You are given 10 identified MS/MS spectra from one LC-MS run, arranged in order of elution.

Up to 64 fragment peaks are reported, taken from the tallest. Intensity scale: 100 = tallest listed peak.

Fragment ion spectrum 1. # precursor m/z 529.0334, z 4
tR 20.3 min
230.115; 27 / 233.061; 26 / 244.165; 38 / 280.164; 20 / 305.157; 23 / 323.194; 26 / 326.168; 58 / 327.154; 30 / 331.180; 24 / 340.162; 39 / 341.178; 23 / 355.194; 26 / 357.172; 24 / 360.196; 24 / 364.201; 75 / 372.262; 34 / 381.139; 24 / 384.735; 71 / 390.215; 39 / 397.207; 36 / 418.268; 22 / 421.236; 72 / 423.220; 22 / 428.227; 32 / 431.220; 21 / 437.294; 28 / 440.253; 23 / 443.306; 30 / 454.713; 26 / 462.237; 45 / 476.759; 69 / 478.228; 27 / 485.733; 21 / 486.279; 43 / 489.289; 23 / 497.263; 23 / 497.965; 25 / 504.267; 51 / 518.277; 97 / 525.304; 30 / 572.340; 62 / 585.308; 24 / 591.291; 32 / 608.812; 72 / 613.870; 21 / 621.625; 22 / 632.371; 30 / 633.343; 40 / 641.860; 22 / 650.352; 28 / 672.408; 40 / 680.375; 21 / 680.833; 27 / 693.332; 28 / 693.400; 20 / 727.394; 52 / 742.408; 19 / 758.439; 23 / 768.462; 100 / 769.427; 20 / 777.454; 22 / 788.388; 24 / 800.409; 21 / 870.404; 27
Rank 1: RKPM[Oxidation]PTPQTYEPVEAKPK (90%)
Mods: oxidation on M4 | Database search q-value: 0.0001 | Residues the ladder does not order: R1-T6, P7-Q8, T9-Y10, P12-V13, E14-A15, P17-K18
Assigned peaks: y2 +PK at 244.165; y3 +K at 372.262; y5 +EA at 572.340; y7 +PV at 768.462; y7^2 at 384.735; b6 at 727.394; b6^2 at 364.201; b8^2 +PQ at 476.759; b10^2 +TY at 608.812; y8-18^2 at 440.253; b6-18^2 at 355.194; b9-18^2 at 518.277; internal-PVEA at 397.207; internal-PVEAK at 525.304

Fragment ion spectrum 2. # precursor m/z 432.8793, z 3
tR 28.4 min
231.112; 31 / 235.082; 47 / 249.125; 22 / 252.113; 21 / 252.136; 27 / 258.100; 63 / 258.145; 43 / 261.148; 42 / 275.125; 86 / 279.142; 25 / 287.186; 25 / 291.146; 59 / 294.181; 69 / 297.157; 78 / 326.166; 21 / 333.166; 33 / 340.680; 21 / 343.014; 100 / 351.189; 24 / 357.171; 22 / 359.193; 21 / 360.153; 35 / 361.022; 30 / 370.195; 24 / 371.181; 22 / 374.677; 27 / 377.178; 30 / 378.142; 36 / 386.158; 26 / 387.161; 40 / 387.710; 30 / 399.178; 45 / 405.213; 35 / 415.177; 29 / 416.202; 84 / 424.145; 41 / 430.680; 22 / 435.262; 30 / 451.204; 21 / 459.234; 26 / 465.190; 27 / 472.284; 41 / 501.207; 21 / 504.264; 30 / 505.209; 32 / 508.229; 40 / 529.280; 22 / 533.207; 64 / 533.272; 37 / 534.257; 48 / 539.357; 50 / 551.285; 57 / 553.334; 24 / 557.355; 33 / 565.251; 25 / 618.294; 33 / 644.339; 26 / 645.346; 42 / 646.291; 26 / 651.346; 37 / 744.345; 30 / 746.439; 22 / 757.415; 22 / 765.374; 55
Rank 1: HHEEIFDLEK (90%)
Mods: none | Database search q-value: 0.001 | Residues the ladder does not order: D7-K10
Assigned peaks: y4 at 504.264; y5^2 +F at 326.166; b2 +HH at 275.125; b4 +EE at 533.207; b5 +I at 646.291; y2-18 at 258.145; b3-18 at 386.158; b4-18^2 at 258.100; a4 at 505.209; a5 at 618.294

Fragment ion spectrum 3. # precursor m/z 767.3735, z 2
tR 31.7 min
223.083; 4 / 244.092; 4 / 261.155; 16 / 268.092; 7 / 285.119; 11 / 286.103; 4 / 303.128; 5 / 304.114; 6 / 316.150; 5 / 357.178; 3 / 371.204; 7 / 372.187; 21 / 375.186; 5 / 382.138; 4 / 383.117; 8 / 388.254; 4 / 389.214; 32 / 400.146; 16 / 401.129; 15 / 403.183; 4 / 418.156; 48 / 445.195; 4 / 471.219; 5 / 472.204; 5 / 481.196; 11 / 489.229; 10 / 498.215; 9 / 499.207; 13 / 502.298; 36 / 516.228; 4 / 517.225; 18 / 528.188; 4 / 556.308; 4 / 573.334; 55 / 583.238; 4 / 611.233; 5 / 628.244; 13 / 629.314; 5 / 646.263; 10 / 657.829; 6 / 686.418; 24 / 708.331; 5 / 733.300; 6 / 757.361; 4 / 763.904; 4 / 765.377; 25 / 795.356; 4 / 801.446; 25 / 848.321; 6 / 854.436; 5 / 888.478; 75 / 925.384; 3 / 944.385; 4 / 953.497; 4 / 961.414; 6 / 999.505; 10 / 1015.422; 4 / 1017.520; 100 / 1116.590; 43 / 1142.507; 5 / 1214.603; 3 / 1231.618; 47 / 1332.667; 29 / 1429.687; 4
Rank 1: NSTDVESDIALQNK (99%)
Mods: none | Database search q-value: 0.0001 | Residues the ladder does not order: N1-S2, N13-K14
Assigned peaks: y2 +NK at 261.155; y3 +Q at 389.214; y4 +L at 502.298; y5 +A at 573.334; y6 +I at 686.418; y7 +D at 801.446; y8 +S at 888.478; y9 +E at 1017.520; y10 +V at 1116.590; y11 +D at 1231.618; y12 +T at 1332.667; b3 +NST at 303.128; b4 +D at 418.156; b5 +V at 517.225; b6 +E at 646.263; b7 +S at 733.300; b8 +D at 848.321; b9 +I at 961.414; y3-18 at 371.204; y3-17 at 372.187; y5-17 at 556.308; y9-18 at 999.505; y12-18^2 at 657.829; b3-18 at 285.119; b3-17 at 286.103; b4-18 at 400.146; b4-17 at 401.129; b9-17 at 944.385; b10-17 at 1015.422; a5 at 489.229; internal-STD at 304.114; internal-TDV at 316.150; internal-STDV at 403.183; internal-TDVE at 445.195

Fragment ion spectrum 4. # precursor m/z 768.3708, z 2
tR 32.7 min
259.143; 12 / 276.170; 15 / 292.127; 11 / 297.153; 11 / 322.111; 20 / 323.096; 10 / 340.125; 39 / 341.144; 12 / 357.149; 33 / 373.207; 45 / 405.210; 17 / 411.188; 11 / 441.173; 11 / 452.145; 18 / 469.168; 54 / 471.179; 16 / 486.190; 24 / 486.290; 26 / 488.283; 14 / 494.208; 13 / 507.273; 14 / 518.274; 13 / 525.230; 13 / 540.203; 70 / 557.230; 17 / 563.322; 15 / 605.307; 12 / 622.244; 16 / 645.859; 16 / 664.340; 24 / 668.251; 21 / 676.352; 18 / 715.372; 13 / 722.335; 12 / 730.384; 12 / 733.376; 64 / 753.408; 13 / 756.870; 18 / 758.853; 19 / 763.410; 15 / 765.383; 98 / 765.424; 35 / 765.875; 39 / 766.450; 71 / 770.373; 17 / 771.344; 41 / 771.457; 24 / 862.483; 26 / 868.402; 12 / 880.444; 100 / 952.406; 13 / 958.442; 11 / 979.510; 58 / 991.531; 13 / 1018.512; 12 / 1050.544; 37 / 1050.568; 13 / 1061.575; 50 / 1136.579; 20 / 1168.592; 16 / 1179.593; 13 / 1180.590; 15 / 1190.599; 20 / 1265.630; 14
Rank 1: NNQEAVFGAEESIK (99%)
Mods: none | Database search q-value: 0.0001 | Residues the ladder does not order: N1-Q3, E10-K14
Assigned peaks: y5 at 605.307; y6 +A at 676.352; y7 +G at 733.376; y8 +F at 880.444; y9 +V at 979.510; y10 +A at 1050.544; y11 +E at 1179.593; b3 +NNQ at 357.149; b4 +E at 486.190; b5 +A at 557.230; y7-18 at 715.372; b3-17 at 340.125; b4-17 at 469.168; b5-17 at 540.203; y11 iso1 at 1180.590

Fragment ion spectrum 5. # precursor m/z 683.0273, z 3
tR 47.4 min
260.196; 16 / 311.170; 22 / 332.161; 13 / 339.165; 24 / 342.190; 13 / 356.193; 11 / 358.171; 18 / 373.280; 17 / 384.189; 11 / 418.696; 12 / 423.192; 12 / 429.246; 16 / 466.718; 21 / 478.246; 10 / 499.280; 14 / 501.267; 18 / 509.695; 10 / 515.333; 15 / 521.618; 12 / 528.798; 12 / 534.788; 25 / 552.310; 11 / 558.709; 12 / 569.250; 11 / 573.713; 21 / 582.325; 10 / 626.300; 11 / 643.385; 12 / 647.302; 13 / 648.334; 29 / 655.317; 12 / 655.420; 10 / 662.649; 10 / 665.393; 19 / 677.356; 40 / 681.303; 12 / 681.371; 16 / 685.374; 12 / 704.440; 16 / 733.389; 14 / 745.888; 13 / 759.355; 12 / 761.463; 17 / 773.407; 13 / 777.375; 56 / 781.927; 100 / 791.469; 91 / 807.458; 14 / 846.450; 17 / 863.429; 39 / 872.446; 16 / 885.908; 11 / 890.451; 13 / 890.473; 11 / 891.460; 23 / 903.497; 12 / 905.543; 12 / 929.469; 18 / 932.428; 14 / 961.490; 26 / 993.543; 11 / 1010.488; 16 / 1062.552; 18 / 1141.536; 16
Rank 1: VAATSAVSGQITAIEDSLSAR (90%)
Mods: none | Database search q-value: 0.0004 | Residues the ladder does not order: V1-A6, V7-Q10, D16-R21
Assigned peaks: y6 at 648.334; y7 +E at 777.375; y8 +I at 890.451; y9 +A at 961.490; y10 +T at 1062.552; b6 at 501.267; b10 at 872.446; y4-17 at 429.246; y7-18 at 759.355; b7-18 at 582.325; precursor-17^3 at 677.356

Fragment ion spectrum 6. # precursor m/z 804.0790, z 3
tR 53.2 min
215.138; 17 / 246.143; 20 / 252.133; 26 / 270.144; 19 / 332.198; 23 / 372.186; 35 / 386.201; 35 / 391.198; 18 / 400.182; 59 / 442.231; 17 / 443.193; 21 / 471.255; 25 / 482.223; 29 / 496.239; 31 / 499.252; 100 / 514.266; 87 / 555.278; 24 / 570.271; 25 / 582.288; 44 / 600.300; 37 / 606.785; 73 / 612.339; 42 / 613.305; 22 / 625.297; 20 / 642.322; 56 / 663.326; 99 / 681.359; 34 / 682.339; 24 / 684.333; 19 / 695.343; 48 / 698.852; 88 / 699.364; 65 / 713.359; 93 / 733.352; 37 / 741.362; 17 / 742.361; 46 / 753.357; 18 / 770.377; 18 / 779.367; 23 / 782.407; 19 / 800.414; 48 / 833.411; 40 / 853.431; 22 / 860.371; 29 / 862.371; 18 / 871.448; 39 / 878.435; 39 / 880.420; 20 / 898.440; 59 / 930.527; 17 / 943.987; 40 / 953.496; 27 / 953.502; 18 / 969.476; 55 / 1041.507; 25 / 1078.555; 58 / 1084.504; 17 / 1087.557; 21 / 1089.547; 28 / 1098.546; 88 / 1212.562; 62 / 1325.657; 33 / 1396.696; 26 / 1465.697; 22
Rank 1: SVAQQQAGGAADQLASLSLGDNIVP (99%)
Mods: none | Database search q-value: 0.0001 | Residues the ladder does not order: S1-Q4, G9-A10, S16-I23, V24-P25
Assigned peaks: y2 +VP at 215.138; b4 at 386.201; b5 +Q at 514.266; b6 +Q at 642.322; b7 +A at 713.359; b8 +G at 770.377; b10 +GA at 898.440; b11 +A at 969.476; b12 +D at 1084.504; b13 +Q at 1212.562; b14 +L at 1325.657; b15 +A at 1396.696; b6-17 at 625.297; b7-18 at 695.343; b8-17 at 753.357; b10-18 at 880.420; b16-18 at 1465.697; internal-LGDN at 400.182; internal-DNIV at 442.231

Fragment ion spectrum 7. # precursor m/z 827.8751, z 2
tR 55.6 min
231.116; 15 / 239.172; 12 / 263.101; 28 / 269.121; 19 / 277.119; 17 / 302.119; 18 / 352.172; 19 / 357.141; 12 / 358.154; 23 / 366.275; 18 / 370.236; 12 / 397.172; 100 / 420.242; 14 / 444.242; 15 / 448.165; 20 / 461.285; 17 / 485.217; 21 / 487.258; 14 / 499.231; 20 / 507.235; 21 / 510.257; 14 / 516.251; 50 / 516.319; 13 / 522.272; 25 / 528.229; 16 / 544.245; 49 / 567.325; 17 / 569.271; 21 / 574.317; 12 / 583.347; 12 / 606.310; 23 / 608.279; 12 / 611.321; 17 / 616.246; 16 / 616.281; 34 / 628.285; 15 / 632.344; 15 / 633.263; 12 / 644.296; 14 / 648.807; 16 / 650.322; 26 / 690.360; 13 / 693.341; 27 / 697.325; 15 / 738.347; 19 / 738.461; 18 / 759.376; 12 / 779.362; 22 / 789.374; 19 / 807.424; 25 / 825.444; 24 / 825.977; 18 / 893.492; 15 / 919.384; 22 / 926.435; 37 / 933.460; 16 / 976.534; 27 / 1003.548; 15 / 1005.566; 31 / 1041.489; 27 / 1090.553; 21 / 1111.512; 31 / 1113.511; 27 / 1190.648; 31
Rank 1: [Gln->pyro-Glu]-QGIDFANFEELC[Carbamidomethyl]TK (90%)
Mods: cyclisation to pyroglutamate on the N-terminus and carbamidomethylation on C12 | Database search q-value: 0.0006 | Residues the ladder does not order: Q1-D4, A6-N7, E10-K14
Assigned peaks: y5 at 650.322; y6 +E at 779.362; y7 +F at 926.435; y9 +AN at 1111.512; b4 at 397.172; b5 +F at 544.245; a5 at 516.251

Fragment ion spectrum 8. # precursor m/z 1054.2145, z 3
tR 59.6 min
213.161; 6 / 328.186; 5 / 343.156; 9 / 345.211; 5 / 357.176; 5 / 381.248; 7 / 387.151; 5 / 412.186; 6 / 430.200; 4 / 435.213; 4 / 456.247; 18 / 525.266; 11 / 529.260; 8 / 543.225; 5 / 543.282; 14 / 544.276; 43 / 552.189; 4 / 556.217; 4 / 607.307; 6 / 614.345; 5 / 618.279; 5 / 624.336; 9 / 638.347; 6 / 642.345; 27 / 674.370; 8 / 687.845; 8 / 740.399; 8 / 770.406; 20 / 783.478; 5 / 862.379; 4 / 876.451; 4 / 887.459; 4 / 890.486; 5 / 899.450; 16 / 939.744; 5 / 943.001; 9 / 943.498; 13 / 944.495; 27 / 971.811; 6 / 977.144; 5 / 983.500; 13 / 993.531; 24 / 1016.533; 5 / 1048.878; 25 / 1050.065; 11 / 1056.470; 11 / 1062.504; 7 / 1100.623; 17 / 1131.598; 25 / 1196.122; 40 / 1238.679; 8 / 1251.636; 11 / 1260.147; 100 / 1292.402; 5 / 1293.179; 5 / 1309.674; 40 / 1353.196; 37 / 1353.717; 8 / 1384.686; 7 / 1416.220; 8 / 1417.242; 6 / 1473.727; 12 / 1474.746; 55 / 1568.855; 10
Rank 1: IVDQSVQEYLTEYLELHPDVLESIISK (90%)
Mods: none | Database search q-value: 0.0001 | Residues the ladder does not order: I1-V2, E12-L14, E15-H17, P18-K27
Assigned peaks: y10 at 1100.623; y13^2 +ELH at 740.399; y16^2 +EYL at 943.001; y17^2 +T at 993.531; y18^2 +L at 1050.065; y19^2 +Y at 1131.598; y20^2 +E at 1196.122; y21^2 +Q at 1260.147; y22^2 +V at 1309.674; y23^2 +S at 1353.196; y24^2 +Q at 1417.242; y25^2 +D at 1474.746; y25^3 at 983.500; b2 +IV at 213.161; b3 +D at 328.186; b4 +Q at 456.247; b5 +S at 543.282; b6 +V at 642.345; b7 +Q at 770.406; b8 +E at 899.450; b9 +Y at 1062.504; y21-17^2 at 1251.636; b5-18 at 525.266; b6-18 at 624.336; internal-VQE at 357.176; y16^2 iso1 at 943.498

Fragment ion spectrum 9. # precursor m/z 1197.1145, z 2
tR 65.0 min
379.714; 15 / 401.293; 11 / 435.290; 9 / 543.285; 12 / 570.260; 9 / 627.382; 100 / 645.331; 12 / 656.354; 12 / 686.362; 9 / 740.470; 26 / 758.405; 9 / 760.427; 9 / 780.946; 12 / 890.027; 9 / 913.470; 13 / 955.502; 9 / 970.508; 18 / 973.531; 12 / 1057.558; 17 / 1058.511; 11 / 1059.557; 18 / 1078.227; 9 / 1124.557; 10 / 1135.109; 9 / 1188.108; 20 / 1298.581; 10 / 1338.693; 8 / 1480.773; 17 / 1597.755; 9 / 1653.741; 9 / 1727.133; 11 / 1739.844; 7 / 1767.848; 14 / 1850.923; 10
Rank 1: DTVNIIQEYFLSDDIPELIR (90%)
Mods: none | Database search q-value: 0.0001 | Residues the ladder does not order: D1-I5, Q7-E8, Y9-L11, P16-E17, L18-R20
Assigned peaks: y3 +LIR at 401.293; y5 +PE at 627.382; y6 +I at 740.470; y8 +DD at 970.508; y9 +S at 1057.558; y12 +YFL at 1480.773; y15 +IQE at 1850.923; b5 at 543.285; b6 +I at 656.354; b8 +QE at 913.470; b14 at 1653.741; y16-18^2 at 973.531; b9-18 at 1058.511; precursor-18^2 at 1188.108

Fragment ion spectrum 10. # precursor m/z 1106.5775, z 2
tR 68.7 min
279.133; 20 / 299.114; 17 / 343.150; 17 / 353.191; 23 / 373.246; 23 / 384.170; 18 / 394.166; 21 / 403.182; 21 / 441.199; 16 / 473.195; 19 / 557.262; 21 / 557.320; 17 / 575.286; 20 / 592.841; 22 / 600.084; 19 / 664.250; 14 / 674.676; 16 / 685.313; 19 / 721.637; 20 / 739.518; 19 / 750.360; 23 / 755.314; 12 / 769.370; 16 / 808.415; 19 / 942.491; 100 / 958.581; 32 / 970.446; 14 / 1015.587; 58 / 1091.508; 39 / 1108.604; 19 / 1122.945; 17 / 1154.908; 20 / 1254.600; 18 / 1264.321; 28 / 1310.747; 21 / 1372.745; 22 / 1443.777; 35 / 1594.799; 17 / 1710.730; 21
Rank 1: AGLSPDDLAEDLGPLFEAIIR (90%)
Mods: none | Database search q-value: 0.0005 | Residues the ladder does not order: A1-S4, P5-L8, E10-L12, P14-R21
Assigned peaks: y8 at 958.581; y9 +G at 1015.587; y12 +EDL at 1372.745; y13 +A at 1443.777; y17^2 at 942.491; b8 at 769.370; b13 at 1254.600; internal-PDDL at 441.199

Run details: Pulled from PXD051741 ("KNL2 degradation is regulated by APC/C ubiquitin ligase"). The sample was prepared from Arabidopsis thaliana. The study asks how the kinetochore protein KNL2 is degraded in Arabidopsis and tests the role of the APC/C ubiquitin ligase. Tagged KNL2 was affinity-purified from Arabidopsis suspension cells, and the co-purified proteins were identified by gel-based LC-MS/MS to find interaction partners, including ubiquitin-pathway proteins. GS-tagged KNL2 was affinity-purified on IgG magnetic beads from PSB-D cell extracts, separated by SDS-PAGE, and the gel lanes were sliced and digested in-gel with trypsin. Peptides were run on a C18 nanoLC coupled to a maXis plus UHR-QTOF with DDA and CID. The protein sample was treated with trypsin for digestion. Instrument: maXis.